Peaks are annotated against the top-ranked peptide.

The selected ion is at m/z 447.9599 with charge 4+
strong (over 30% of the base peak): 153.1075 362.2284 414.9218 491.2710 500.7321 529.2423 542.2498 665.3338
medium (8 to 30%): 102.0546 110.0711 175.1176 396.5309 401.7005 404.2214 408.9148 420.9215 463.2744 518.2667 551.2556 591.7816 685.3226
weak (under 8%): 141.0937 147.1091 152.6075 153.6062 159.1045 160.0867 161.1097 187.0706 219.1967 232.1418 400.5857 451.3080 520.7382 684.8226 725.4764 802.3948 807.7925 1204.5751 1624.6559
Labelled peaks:
y1 175.12
y2 232.14
y4 404.22
y5 518.27
y6 665.33
y7 802.39
y7²⁺ 401.70
b1 362.23
b2 491.27
y9-H3PO4²⁺ 500.73
y10-H3PO4²⁺ 551.26
a2 463.27
imm(E) 102.05
imm(H) 110.07
First choice: [iTRAQ8plex]-GEVTS[Phospho]EHFNTAGR [strong, 90%]; or [iTRAQ8plex]-GEVT[Phospho]SEHFNTAGR [very weak, 10%]
The doubt is over which residue is modified.
Modified residues: an iTRAQ 8-plex tag on the N-terminus and phosphorylation on S5
Molecular formula: C65[13C]7H114N22[15N]O28P
Calculated mass: 1787.8146 Da
Explained intensity: 43%
Cleavages seen: 8 of 12
Residues the ladder does not order: V3-E6, T10-A11

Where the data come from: The analysed material came from Phaeodactylum tricornutum. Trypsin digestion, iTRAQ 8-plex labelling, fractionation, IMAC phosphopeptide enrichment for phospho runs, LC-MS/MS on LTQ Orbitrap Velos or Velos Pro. Conditions of this sample: material: cells; fraction: fraction 2. The data come from LTQ Orbitrap Velos.